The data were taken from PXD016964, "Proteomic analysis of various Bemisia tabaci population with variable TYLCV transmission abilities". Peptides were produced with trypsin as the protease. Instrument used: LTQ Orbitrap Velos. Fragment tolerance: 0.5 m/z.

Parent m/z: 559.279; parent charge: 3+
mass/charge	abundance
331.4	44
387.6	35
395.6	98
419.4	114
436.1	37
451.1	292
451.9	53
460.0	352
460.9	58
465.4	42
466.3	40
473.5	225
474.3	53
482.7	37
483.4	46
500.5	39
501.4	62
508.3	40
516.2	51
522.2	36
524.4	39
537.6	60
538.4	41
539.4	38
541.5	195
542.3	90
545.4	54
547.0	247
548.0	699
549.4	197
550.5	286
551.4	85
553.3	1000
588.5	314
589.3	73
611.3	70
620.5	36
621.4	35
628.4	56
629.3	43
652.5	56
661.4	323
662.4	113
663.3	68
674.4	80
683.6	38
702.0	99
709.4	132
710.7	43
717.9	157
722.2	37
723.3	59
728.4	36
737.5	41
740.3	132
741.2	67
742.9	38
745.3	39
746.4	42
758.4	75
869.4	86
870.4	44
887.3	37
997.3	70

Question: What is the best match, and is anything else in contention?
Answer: EENKGAEEKLEMIR
Assignment confidence: high
Alternatives: none close

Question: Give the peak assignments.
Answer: [(395.6, "y6^2"), (419.4, "y3"), (451.1, "y7-H2O^2"), (460.0, "y7^2"), (473.5, "y12^3"), (508.3, "b9^2"), (524.4, "y8^2"), (548.0, "y4"), (553.3, "prec-H2O^3"), (588.5, "y10^2"), (611.3, "b6-H2O"), (652.5, "y11^2"), (661.4, "y5"), (662.4, "y5+i"), (709.4, "y12^2"), (740.3, "b7-H2O"), (741.2, "b7-H2O+i"), (758.4, "b7"), (869.4, "b8-H2O"), (870.4, "b8-H2O+i"), (887.3, "b8")]

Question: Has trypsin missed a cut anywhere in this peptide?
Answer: Missed cleavage count: 2; located after K4 and K9.